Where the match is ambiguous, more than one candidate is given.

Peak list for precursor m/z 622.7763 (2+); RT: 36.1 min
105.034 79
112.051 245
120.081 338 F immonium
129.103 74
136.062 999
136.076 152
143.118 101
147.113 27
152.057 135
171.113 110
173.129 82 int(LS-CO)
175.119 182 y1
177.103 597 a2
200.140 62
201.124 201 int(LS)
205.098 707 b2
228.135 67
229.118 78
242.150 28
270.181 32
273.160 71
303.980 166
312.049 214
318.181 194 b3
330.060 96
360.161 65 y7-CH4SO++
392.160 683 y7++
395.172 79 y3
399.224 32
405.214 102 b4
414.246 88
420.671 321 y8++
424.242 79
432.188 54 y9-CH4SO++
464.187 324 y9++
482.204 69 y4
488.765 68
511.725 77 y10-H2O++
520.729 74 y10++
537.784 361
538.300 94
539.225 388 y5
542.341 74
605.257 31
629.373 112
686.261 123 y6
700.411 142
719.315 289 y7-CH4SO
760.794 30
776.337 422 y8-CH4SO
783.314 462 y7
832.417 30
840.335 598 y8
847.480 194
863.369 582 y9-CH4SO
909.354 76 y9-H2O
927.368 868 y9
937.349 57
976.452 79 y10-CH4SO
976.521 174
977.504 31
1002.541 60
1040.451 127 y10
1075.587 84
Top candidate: GFLSGPM[Oxidation]GSGM[Dioxidation]R
Assignment confidence: 90%
Modifications: oxidation on M7 and dioxidation on M11; Calculated mass: 1243.5325 Da; Share of listed intensity explained: 65%; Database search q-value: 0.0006; Neutral mass: 1243.538 Da; Residues the ladder does not order: G1-F2, G10-M11

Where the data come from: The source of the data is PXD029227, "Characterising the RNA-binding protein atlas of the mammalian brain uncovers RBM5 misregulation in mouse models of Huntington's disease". Biological source: Mus musculus. Sample conditions: material: brain hemisphere dissociated cells; genotype: wild type (R6/2 littermate); treatment: UV cross-linked (254 nm); extract: oligo(dT) pull-down of RNA-bound peptides; method: Q Exactive HF, C18 nanoLC, DDA. Peptides were generated by digestion with trypsin. Peptides were fragmented with HCD.